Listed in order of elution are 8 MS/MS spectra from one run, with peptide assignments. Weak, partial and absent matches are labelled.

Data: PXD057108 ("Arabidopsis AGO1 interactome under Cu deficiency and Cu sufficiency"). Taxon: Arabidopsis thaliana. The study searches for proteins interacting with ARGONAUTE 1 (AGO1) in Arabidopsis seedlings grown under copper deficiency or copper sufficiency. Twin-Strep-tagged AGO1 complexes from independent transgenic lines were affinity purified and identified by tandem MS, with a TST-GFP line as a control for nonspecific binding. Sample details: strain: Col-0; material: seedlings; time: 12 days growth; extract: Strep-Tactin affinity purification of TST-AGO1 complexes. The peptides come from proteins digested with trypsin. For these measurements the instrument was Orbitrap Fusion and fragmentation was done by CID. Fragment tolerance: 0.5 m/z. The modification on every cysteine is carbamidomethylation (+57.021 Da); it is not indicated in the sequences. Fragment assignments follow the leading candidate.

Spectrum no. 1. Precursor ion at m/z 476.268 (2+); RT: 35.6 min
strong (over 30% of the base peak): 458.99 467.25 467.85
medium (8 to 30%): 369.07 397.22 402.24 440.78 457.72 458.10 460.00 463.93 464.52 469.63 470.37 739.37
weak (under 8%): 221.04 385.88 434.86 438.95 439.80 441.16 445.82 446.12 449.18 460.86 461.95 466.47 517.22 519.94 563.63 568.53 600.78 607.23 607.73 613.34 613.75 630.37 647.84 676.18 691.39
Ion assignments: nothing assigned
Candidate: unknown

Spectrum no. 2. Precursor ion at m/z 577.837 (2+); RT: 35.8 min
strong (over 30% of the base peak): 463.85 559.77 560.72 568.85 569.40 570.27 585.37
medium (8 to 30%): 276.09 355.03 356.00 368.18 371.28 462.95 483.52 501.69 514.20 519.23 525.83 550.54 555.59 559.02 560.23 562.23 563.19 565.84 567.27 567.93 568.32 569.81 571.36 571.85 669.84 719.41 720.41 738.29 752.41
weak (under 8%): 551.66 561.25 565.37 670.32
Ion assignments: nothing assigned
Candidate: unknown

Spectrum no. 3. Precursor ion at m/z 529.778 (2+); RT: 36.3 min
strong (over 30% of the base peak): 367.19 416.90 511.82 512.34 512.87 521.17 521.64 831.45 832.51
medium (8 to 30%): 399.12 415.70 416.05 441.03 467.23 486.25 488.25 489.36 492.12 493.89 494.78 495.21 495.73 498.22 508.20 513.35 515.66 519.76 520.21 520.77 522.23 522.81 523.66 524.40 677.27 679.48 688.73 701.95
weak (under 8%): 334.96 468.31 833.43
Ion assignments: nothing assigned
Candidate: no reliable match

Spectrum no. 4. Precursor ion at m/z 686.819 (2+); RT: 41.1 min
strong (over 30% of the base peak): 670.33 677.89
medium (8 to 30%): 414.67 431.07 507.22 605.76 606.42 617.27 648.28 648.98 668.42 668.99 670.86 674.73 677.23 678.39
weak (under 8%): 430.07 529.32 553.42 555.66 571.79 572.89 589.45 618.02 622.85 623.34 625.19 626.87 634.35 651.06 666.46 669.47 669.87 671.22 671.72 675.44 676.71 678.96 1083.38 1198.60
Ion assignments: nothing assigned
Candidate: unassigned

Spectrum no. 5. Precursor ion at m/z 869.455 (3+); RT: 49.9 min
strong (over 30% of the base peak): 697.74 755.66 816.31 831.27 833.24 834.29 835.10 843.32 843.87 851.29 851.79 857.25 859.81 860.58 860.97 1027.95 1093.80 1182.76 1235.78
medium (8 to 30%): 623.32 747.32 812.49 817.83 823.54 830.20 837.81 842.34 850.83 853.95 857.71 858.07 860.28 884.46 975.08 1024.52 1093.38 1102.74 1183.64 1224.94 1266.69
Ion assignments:
m/z 697.74: y14++
m/z 747.32: y15++
m/z 884.46: b18++
m/z 1027.95: y21++
m/z 1093.80: y22++
m/z 1266.69: y13+
Candidate: HGLIMGCSVTGVKPASGDSPLQLGPK (toss-up, 60%)

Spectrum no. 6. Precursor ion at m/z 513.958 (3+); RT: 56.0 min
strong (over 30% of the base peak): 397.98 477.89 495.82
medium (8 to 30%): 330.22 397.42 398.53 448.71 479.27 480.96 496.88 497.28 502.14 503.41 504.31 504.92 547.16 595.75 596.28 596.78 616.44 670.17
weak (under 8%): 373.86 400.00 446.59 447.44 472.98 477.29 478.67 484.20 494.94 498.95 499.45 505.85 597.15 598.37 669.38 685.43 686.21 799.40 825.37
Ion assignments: nothing assigned
Candidate: unidentified

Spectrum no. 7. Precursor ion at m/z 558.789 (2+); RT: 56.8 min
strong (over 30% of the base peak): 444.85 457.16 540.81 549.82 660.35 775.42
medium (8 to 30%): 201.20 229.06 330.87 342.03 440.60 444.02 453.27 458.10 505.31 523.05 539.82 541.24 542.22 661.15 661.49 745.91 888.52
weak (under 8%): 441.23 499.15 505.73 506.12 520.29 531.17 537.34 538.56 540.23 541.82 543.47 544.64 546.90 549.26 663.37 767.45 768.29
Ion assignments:
m/z 201.20: a2+
m/z 229.06: b2+
m/z 330.87: y6++
m/z 342.03: b3+
m/z 444.85: y8++
m/z 457.16: b4+
m/z 458.10: b4+ M+1
m/z 549.82: precursor-H2O++
m/z 660.35: y6+
m/z 775.42: y7+
m/z 888.52: y8+
Candidate: DILDPPGFSR (likely, 70%)

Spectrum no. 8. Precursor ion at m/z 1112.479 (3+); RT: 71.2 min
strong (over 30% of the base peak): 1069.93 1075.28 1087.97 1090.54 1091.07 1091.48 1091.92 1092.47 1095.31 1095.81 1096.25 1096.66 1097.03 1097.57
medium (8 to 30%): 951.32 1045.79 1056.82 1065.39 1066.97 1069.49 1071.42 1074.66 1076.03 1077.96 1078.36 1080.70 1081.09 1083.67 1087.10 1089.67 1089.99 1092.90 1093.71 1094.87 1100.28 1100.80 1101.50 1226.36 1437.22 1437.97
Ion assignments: nothing assigned
Candidate: no reliable match